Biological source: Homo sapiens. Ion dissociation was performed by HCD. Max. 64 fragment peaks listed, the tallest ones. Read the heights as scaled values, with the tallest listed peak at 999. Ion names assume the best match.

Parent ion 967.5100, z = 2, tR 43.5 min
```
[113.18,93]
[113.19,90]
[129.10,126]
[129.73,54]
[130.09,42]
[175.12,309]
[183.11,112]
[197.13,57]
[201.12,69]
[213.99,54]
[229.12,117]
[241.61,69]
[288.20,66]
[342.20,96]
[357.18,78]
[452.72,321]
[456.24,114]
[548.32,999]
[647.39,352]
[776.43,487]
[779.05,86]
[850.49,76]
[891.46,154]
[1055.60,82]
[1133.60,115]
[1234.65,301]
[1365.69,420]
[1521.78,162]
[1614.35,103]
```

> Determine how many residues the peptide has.
Number of residues: 17.

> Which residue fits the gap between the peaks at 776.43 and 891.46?
Peak-to-peak difference 115.03; matches aspartate (D), residue mass 115.03.

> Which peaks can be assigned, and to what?
175.12 = y_1; 197.13 = int(VP); 201.12 = a_2; 229.12 = b_2; 288.20 = y_2; 342.20 = b_3; 357.18 = int(DIAG); 548.32 = y_4; 647.39 = y_5; 776.43 = y_6; 891.46 = y_7; 1133.60 = y_9; 1234.65 = y_10; 1365.69 = y_11; 1521.78 = y_13

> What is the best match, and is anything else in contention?
LDIAGVMTNKDEVPYLR (confidence 0.99)

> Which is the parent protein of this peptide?
Cytosol aminopeptidase (LAP3, P28838), residues 480 to 496.

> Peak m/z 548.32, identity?
Identity of m/z 548.32: y_4 - the last 4 residues (PYLR), charge 1+.